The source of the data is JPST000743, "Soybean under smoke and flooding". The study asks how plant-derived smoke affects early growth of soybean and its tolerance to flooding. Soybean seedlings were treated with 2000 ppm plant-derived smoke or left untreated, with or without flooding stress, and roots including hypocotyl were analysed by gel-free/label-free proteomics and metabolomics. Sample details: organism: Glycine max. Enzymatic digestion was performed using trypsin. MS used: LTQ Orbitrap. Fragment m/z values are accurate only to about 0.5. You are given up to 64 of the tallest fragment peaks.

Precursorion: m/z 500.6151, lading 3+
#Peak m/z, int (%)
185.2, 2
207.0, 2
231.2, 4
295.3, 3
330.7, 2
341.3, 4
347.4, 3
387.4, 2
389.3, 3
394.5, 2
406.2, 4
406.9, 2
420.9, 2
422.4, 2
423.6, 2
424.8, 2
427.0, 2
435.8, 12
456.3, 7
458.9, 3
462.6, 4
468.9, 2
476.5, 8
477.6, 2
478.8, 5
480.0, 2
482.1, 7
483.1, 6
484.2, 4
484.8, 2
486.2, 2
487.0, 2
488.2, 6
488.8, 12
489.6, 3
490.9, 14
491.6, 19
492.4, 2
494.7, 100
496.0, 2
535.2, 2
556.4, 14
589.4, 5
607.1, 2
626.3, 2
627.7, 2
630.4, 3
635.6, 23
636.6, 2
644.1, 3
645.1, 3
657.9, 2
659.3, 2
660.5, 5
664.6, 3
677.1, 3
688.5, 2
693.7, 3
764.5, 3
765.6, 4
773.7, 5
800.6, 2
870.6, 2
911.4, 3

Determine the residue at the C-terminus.
Lysine (K)

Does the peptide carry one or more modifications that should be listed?
No, nothing to report.

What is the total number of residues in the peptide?
It contains 14 residues.

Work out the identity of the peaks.
347.4 (y3), 476.5 (y4), 589.4 (y5), 660.5 (y6), 773.7 (y7), 870.6 (y8), 435.8 (y8²⁺), 556.4 (y10²⁺), 607.1 (y11²⁺), 635.6 (y12²⁺), 231.2 (b2), 389.3 (b4), 630.4 (b6), 420.9 (b8²⁺), 490.9 (y9-H2O²⁺), 491.6 (y9-NH3²⁺), 494.7 (precursor-H2O³⁺), 477.6 (y4 13C)

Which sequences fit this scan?
DDGTLKPLAIELSK
Est. probability: 99%

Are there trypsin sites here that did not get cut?
None present.

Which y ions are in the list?
y3, y4, y5, y6, y7, y8, y10, y11 and y12.